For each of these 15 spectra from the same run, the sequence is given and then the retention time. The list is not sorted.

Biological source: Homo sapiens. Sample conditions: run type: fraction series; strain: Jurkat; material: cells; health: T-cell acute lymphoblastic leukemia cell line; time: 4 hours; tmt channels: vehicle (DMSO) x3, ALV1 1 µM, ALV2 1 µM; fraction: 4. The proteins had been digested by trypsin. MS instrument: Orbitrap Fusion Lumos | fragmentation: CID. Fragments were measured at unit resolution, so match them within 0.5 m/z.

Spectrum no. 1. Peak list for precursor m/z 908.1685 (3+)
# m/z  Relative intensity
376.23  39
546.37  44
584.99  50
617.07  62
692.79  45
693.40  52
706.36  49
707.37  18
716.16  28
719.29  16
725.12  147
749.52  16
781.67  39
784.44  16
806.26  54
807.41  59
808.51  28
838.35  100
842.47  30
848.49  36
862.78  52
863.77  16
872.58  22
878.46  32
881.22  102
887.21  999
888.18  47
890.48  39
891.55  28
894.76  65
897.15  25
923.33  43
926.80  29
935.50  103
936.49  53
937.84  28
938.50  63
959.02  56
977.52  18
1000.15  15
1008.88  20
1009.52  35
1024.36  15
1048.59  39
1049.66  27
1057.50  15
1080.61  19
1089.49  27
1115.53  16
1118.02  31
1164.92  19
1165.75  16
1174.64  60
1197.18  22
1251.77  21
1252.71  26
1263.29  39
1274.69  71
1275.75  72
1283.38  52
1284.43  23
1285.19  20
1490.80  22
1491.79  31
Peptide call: (+229.16)-TVM(+15.99)VGDRLDTDILLGATC(+57.02)GLK(+229.16) (almost certain, 99%)
Assigned peaks: 376.23 -> y1; 546.37 -> y3; 706.36 -> y4; 707.37 -> y4 isotope; 725.12 -> b11++; 807.41 -> y5; 808.51 -> y5 isotope; 838.35 -> b13++; 848.49 -> b6; 878.46 -> y6; 935.50 -> y7; 936.49 -> y7 isotope; 1048.59 -> y8; 1049.66 -> y8 isotope; 1274.69 -> y10; 1275.75 -> y10 isotope; 1490.80 -> y12
tR = 172.5 min

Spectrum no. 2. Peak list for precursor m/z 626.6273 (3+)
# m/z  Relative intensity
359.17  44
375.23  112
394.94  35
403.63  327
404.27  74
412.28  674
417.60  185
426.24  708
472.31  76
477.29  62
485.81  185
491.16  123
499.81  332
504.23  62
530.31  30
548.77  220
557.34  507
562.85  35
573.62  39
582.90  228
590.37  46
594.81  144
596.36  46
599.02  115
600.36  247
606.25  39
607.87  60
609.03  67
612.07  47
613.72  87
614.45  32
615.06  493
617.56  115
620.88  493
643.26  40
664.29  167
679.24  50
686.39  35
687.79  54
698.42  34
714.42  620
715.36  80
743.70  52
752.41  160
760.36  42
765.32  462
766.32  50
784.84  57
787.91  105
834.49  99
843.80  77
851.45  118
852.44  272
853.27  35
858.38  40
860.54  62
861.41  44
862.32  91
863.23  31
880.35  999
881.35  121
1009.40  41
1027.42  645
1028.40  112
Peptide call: (+229.16)-EIQNHFDTC(+57.02)EAER (almost certain, 99%)
Assigned peaks: 359.17 -> b1; 375.23 -> y3; 426.24 -> b5++; 472.31 -> b2; 499.81 -> b6++; 504.23 -> y4; 548.77 -> b7-NH3++ or b7-H2O++; 557.34 -> b7++; 582.90 -> y9++; 599.02 -> b8-H2O++; 600.36 -> b3; 607.87 -> b8++; 620.88 -> precursor-H2O+++; 664.29 -> y5; 686.39 -> a4; 687.79 -> b9++; 714.42 -> b4; 715.36 -> b4 isotope; 752.41 -> b10++; 760.36 -> y12++; 765.32 -> y6; 766.32 -> y6 isotope; 787.91 -> b11++; 834.49 -> b5-NH3; 851.45 -> b5; 852.44 -> b12++; 862.32 -> y7-H2O; 863.23 -> y7-H2O isotope; 880.35 -> y7; 881.35 -> y7 isotope; 1009.40 -> y8-H2O; 1027.42 -> y8; 1028.40 -> y8 isotope
tR = 21.7 min

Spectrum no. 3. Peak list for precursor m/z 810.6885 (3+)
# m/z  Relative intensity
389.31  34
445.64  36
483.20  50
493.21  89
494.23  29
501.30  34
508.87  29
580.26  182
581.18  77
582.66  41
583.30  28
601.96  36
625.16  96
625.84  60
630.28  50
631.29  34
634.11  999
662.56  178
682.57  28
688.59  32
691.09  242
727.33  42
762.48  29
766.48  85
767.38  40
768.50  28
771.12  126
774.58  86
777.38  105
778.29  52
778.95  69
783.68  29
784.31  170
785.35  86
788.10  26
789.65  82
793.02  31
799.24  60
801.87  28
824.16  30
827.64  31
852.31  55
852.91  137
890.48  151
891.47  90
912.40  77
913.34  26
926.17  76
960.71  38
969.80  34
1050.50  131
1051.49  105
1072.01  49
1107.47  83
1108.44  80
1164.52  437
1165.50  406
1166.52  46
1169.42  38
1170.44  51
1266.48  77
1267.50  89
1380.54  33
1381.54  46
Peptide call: (+229.16)-GDVEM(+15.99)LC(+57.02)GGPPC(+57.02)QGFSGM(+15.99)NR (almost certain, 99%)
Assigned peaks: 483.20 -> b3-H2O; 493.21 -> y4; 494.23 -> y4 isotope; 501.30 -> b3; 580.26 -> y5; 581.18 -> y5 isotope; 630.28 -> b4; 634.11 -> y11++; 662.56 -> y12++; 691.09 -> y13++; 727.33 -> y6; 771.12 -> y14++; 777.38 -> b5; 778.29 -> b5 isotope; 784.31 -> y7; 785.35 -> y7 isotope; 890.48 -> b6; 891.47 -> b6 isotope; 912.40 -> y8; 913.34 -> y8 isotope; 1050.50 -> b7; 1051.49 -> b7 isotope; 1107.47 -> b8; 1164.52 -> b9; 1165.50 -> b9 isotope; 1169.42 -> y10; 1266.48 -> y11; 1380.54 -> y13
tR = 55.2 min

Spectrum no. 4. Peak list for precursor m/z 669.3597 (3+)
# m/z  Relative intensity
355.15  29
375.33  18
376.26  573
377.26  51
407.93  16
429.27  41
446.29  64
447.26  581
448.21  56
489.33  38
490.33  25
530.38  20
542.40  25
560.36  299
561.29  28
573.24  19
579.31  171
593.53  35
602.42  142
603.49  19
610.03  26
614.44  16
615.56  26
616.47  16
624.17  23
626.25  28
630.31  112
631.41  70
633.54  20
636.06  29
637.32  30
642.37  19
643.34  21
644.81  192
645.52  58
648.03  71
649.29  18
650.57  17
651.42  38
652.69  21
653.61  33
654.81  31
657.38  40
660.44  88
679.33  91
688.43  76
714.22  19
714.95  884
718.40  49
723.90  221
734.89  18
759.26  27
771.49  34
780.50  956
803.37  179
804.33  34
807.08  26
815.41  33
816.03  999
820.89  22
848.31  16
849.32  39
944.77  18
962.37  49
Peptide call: (+229.16)-SEPPYPQEMSALAK(+229.16) (almost certain, 99%)
Assigned peaks: 376.26 -> y1; 377.26 -> y1 isotope; 446.29 -> b2; 447.26 -> y2; 448.21 -> y2 isotope; 542.40 -> y3-H2O; 560.36 -> y3; 561.29 -> y3 isotope; 579.31 -> b8++; 602.42 -> y9++; 644.81 -> b9++; 679.33 -> b10-H2O++; 714.95 -> b11-H2O++; 718.40 -> y5; 780.50 -> b12++; 803.37 -> b5; 804.33 -> b5 isotope; 816.03 -> b13++
tR = 104.0 min

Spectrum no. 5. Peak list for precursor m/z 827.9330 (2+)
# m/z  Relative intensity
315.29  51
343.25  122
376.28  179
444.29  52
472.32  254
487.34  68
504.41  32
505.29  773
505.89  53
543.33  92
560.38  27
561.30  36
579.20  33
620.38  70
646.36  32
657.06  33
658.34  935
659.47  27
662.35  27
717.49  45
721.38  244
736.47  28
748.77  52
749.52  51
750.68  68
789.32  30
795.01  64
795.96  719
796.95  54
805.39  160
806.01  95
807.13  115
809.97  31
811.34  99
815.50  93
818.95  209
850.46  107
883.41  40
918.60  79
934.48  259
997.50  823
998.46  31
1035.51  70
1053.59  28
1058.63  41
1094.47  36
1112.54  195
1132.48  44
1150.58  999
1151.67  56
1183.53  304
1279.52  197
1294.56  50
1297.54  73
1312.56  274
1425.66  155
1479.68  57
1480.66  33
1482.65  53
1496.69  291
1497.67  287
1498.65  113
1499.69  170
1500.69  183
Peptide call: (+229.16)-LEADFETDEK(+229.16) (almost certain, 99%)
Assigned peaks: 315.29 -> a1; 343.25 -> b1; 376.28 -> y1; 444.29 -> a2; 472.32 -> b2; 487.34 -> y2-H2O; 505.29 -> y2; 543.33 -> b3; 620.38 -> y3; 658.34 -> b4; 659.47 -> b4 isotope; 721.38 -> y4; 805.39 -> b5; 818.95 -> precursor-H2O++; 850.46 -> y5; 934.48 -> b6; 997.50 -> y6; 998.46 -> y6 isotope; 1035.51 -> b7; 1094.47 -> y7-H2O; 1112.54 -> y7; 1132.48 -> b8-H2O; 1150.58 -> b8; 1151.67 -> b8 isotope; 1183.53 -> y8; 1279.52 -> b9; 1294.56 -> y9-H2O; 1312.56 -> y9
tR = 74.6 min

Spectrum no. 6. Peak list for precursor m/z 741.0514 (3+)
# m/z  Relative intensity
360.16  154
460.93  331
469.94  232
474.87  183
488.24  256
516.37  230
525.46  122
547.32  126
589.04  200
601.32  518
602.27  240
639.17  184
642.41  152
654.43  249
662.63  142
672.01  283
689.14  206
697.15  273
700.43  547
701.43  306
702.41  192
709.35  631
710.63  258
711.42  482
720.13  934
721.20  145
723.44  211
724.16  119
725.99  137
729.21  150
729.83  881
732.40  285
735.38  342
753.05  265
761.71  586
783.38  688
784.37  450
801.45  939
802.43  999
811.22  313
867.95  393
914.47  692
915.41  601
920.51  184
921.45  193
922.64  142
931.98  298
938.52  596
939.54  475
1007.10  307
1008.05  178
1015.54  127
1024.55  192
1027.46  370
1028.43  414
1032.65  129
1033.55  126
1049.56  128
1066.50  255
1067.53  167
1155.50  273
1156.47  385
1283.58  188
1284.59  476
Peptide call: (+229.16)-YNFEMLQQHTVLQGQR (almost certain, 99%)
Assigned peaks: 360.16 -> y3; 469.94 -> y8++; 488.24 -> y4; 601.32 -> y5; 602.27 -> y5 isotope; 642.41 -> b8++; 654.43 -> b3 or y11++; 700.43 -> y6; 701.43 -> y6 isotope; 720.13 -> y12++; 735.38 -> precursor-H2O+++; 761.71 -> b10++; 783.38 -> b4; 801.45 -> y7; 811.22 -> b11++; 914.47 -> b5; 920.51 -> y8-H2O; 921.45 -> y8-NH3; 922.64 -> y8-NH3 isotope; 938.52 -> y8; 1027.46 -> b6; 1049.56 -> y9-NH3; 1066.50 -> y9; 1067.53 -> y9 isotope; 1155.50 -> b7; 1283.58 -> b8
tR = 97.1 min

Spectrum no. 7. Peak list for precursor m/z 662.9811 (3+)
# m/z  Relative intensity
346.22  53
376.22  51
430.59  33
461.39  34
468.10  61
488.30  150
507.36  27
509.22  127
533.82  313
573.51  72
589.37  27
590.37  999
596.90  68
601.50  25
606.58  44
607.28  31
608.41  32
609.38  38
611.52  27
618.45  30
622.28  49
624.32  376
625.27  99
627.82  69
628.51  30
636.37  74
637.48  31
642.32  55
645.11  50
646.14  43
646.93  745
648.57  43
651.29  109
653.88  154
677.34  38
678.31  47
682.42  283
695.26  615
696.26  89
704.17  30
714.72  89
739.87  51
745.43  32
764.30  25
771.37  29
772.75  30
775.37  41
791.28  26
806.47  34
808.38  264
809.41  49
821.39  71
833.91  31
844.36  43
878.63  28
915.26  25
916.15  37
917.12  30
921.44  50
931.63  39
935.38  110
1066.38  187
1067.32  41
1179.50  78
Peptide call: (+229.16)-MVEDAC(+57.02)MLLADYNGR (almost certain, 99%)
Assigned peaks: 346.22 -> y3; 461.39 -> y8++; 509.22 -> y4; 533.82 -> b7++; 589.37 -> b3; 590.37 -> b8++; 624.32 -> y5; 625.27 -> y5 isotope; 642.32 -> y11++; 646.93 -> b9++; 682.42 -> b10++; 695.26 -> y6; 696.26 -> y6 isotope; 739.87 -> b11++; 764.30 -> y13++; 775.37 -> b5; 808.38 -> y7; 809.41 -> y7 isotope; 821.39 -> b12++; 921.44 -> y8; 935.38 -> b6; 1066.38 -> b7; 1067.32 -> b7 isotope; 1179.50 -> b8
tR = 167.2 min

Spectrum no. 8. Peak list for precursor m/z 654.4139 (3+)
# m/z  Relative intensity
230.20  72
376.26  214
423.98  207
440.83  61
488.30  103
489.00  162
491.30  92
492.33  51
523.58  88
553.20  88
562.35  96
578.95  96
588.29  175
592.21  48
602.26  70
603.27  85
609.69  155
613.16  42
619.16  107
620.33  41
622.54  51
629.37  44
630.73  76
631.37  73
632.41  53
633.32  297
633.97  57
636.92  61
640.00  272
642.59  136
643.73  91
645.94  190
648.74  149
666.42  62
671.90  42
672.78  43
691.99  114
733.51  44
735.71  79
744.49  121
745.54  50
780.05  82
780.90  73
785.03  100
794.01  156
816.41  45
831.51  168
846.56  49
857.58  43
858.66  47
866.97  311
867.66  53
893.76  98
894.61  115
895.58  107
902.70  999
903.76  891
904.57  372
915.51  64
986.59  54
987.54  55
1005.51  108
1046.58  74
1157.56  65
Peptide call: (+229.16)-ATTQILEELK(+229.16)K(+229.16) (almost certain, 99%)
Assigned peaks: 376.26 -> y1; 423.98 -> y3++; 488.30 -> y4++; 553.20 -> y5++; 603.27 -> a4; 609.69 -> y6++; 631.37 -> b4; 648.74 -> precursor-H2O+++; 733.51 -> y2; 744.49 -> b5; 745.54 -> b5 isotope; 831.51 -> y10++; 846.56 -> y3; 857.58 -> b6; 986.59 -> b7
tR = 127.8 min

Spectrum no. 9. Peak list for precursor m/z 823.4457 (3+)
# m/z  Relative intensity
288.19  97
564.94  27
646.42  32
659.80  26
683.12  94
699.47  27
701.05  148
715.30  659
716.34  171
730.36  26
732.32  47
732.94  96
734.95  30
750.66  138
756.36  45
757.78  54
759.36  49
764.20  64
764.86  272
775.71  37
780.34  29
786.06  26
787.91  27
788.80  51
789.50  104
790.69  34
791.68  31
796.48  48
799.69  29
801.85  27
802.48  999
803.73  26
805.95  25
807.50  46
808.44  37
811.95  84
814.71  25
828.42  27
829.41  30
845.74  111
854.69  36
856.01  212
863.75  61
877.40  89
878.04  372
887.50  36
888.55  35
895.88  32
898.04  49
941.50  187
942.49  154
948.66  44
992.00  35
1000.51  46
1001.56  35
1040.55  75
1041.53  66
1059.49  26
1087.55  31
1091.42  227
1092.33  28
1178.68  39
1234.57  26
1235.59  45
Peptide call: (+229.16)-ELGGLGMLSM(+15.99)GHVLIPQSDLR (almost certain, 99%)
Assigned peaks: 288.19 -> y2; 646.42 -> b11++; 699.47 -> b5; 715.30 -> y6; 716.34 -> y6 isotope; 734.95 -> y13++; 756.36 -> b6; 764.86 -> b13++; 811.95 -> b14-H2O++; 828.42 -> y7; 877.40 -> b15++; 887.50 -> b7; 941.50 -> y8; 1000.51 -> b8; 1001.56 -> b8 isotope; 1040.55 -> y9; 1087.55 -> b9; 1091.42 -> b19++
tR = 165.2 min

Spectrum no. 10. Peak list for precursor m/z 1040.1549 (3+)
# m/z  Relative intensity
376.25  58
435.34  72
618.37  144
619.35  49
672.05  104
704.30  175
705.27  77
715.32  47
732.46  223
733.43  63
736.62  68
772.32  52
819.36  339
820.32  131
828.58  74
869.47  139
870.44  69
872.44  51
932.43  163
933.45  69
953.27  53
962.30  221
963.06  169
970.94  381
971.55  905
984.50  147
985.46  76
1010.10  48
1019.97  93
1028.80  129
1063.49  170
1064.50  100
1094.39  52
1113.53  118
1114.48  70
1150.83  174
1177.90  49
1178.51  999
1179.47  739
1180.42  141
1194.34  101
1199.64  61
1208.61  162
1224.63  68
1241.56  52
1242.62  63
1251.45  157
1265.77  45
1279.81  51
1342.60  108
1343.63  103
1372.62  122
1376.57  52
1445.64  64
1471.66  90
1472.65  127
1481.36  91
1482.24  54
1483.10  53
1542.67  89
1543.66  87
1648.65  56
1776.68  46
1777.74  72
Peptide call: (+229.16)-GC(+57.02)AADDIMDPTSLAETQEDHNGGQK(+229.16) (almost certain, 99%)
Assigned peaks: 376.25 -> y1; 435.34 -> y6++; 618.37 -> y4; 619.35 -> y4 isotope; 672.05 -> y10++; 704.30 -> b5; 705.27 -> b5 isotope; 715.32 -> y5-NH3; 732.46 -> y5; 733.43 -> y5 isotope; 772.32 -> y12++; 819.36 -> b6; 820.32 -> b6 isotope; 828.58 -> y13++; 869.47 -> y6; 870.44 -> y6 isotope; 932.43 -> b7; 933.45 -> b7 isotope; 970.94 -> y16++; 984.50 -> y7; 985.46 -> y7 isotope; 1019.97 -> y17-NH3++ or y17-H2O++; 1028.80 -> y17++; 1063.49 -> b8; 1064.50 -> b8 isotope; 1113.53 -> y8; 1114.48 -> y8 isotope; 1150.83 -> y19++; 1178.51 -> b9; 1179.47 -> b9 isotope; 1194.34 -> b20++; 1224.63 -> y9-NH3; 1241.56 -> y9; 1251.45 -> b21++; 1265.77 -> y21++; 1279.81 -> b22++; 1342.60 -> y10; 1343.63 -> y10 isotope; 1376.57 -> b11; 1445.64 -> b12-H2O; 1471.66 -> y11; 1542.67 -> y12; 1543.66 -> y12 isotope; 1776.68 -> b15
tR = 79.7 min

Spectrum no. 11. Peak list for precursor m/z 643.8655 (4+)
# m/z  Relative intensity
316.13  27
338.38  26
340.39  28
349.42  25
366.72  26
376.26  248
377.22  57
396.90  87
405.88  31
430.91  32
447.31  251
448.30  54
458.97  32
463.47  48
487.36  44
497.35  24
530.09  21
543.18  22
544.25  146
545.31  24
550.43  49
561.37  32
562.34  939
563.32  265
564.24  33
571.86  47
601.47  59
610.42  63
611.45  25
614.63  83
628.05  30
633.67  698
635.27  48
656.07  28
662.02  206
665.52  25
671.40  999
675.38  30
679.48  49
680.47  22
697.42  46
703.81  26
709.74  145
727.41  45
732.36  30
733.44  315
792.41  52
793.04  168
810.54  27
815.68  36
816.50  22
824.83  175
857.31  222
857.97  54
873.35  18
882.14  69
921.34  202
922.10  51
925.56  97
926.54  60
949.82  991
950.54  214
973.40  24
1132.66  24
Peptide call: (+229.16)-APVLSIDPPVHEVEQGIDAK(+229.16) (almost certain, 99%)
Assigned peaks: 366.72 -> y5++; 376.26 -> y1; 377.22 -> y1 isotope; 447.31 -> y2; 448.30 -> y2 isotope; 497.35 -> b3; 562.34 -> y3; 563.32 -> y3 isotope; 610.42 -> b4; 611.45 -> b4 isotope; 675.38 -> y4; 679.48 -> b5-H2O; 680.47 -> b5-H2O isotope; 697.42 -> b5; 727.41 -> y11++; 732.36 -> y5; 810.54 -> b6; 824.83 -> y13++; 857.31 -> b14++; 882.14 -> y14++; 921.34 -> b15++; 925.56 -> b7; 926.54 -> b7 isotope; 949.82 -> b16++
tR = 144.0 min

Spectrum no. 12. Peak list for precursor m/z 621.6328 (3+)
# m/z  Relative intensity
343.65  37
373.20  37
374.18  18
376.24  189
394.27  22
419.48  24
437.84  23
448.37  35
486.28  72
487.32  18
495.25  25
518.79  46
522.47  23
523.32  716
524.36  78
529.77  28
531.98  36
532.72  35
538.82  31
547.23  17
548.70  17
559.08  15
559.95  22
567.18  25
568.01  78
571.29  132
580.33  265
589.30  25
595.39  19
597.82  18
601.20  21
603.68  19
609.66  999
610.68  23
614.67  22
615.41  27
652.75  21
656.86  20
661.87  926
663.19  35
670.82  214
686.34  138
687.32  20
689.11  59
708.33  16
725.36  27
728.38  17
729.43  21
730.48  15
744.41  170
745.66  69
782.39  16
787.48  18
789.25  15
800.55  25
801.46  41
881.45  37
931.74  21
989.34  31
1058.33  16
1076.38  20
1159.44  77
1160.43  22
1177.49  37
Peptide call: (+42.01)-M(+15.99)EHFDASLSTYFK(+229.16) (almost certain, 99%)
Assigned peaks: 376.24 -> y1; 495.25 -> b8++; 523.32 -> y2; 524.36 -> y2 isotope; 538.82 -> b9++; 580.33 -> b10-H2O++; 589.30 -> b10++; 661.87 -> b11-H2O++; 670.82 -> b11++; 686.34 -> y3; 687.32 -> y3 isotope; 744.41 -> b12++; 789.25 -> b6; 989.34 -> b8; 1076.38 -> b9; 1159.44 -> b10-H2O; 1160.43 -> b10-H2O isotope; 1177.49 -> b10
tR = 135.5 min

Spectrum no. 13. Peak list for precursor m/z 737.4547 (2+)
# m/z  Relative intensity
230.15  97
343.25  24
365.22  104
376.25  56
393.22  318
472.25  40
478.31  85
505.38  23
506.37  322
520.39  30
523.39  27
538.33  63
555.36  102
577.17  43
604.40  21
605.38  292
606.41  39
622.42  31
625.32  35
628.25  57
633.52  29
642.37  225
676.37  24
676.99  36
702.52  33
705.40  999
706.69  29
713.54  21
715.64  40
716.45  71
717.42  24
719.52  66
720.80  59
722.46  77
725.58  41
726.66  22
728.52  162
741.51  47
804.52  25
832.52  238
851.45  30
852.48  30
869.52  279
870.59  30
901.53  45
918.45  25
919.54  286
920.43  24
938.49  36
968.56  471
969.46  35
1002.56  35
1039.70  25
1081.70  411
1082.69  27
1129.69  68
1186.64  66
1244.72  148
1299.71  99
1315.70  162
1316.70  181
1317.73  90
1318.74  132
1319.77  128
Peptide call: (+229.16)-YIVQVSPLGIR (almost certain, 99%)
Assigned peaks: 365.22 -> a1; 393.22 -> b1; 478.31 -> a2; 506.37 -> b2; 538.33 -> y5-NH3; 555.36 -> y5; 605.38 -> b3; 606.41 -> b3 isotope; 625.32 -> y6-NH3; 642.37 -> y6; 705.40 -> a4; 716.45 -> b4-NH3; 717.42 -> b4-NH3 isotope; 728.52 -> precursor-H2O++; 741.51 -> y7; 804.52 -> a5; 832.52 -> b5; 851.45 -> y8-H2O; 852.48 -> y8-NH3; 869.52 -> y8; 870.59 -> y8 isotope; 901.53 -> b6-H2O; 919.54 -> b6; 920.43 -> b6 isotope; 968.56 -> y9; 969.46 -> y9 isotope; 1081.70 -> y10; 1082.69 -> y10 isotope; 1129.69 -> b8; 1186.64 -> b9; 1299.71 -> b10
tR = 138.5 min

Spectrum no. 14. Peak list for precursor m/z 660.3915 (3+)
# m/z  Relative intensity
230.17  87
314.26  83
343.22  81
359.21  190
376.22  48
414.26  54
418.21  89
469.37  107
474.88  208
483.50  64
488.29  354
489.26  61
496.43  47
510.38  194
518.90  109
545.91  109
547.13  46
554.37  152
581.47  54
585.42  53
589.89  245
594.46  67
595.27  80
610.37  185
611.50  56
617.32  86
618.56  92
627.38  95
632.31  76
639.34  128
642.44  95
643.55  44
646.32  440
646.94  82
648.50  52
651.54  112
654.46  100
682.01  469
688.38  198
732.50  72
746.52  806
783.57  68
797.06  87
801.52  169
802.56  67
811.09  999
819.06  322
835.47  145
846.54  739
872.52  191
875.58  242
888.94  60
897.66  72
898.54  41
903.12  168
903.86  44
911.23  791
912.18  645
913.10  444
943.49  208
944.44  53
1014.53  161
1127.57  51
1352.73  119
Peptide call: (+229.16)-LAGRPQLAAALAEEALR (almost certain, 99%)
Assigned peaks: 314.26 -> b4++; 343.22 -> b1; 359.21 -> y3; 414.26 -> b2; 483.50 -> b7++; 488.29 -> y4; 489.26 -> y4 isotope; 518.90 -> b8++; 554.37 -> b9++; 589.89 -> b10++; 610.37 -> b4-NH3; 611.50 -> b4-NH3 isotope; 617.32 -> y5; 627.38 -> b4; 646.32 -> b11++; 654.46 -> precursor-H2O+++; 682.01 -> b12++; 688.38 -> y6; 746.52 -> b13++; 801.52 -> y7; 802.56 -> y7 isotope; 811.09 -> b14++; 819.06 -> y16++; 835.47 -> b6-NH3; 846.54 -> b15++; 872.52 -> y8; 903.12 -> b16++; 943.49 -> y9; 944.44 -> y9 isotope; 1014.53 -> y10; 1127.57 -> y11; 1352.73 -> y13
tR = 147.0 min

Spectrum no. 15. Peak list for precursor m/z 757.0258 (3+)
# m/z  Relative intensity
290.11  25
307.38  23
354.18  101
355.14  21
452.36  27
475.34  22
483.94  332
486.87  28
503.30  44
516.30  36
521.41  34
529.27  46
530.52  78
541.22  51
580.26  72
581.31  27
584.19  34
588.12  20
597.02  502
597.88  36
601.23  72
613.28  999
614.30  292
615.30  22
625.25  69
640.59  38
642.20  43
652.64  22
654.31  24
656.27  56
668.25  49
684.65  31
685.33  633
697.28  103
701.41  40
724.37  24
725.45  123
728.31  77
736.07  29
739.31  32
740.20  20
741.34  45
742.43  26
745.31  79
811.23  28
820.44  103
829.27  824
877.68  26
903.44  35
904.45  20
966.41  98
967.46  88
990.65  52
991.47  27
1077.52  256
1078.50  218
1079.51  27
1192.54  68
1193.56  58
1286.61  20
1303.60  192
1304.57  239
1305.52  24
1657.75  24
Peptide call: (+229.16)-C(+57.02)LPTSDSSPEPQQPPEDR (almost certain, 99%)
Assigned peaks: 290.11 -> y2; 475.34 -> a2; 483.94 -> y8++; 503.30 -> b2; 516.30 -> y4; 597.02 -> y10++; 613.28 -> y5; 614.30 -> y5 isotope; 640.59 -> y11++; 701.41 -> b4; 724.37 -> y6-NH3; 829.27 -> b13++; 903.44 -> b6; 904.45 -> b6 isotope; 966.41 -> y8; 1077.52 -> b8; 1078.50 -> b8 isotope; 1192.54 -> y10; 1193.56 -> y10 isotope; 1303.60 -> b10
tR = 33.5 min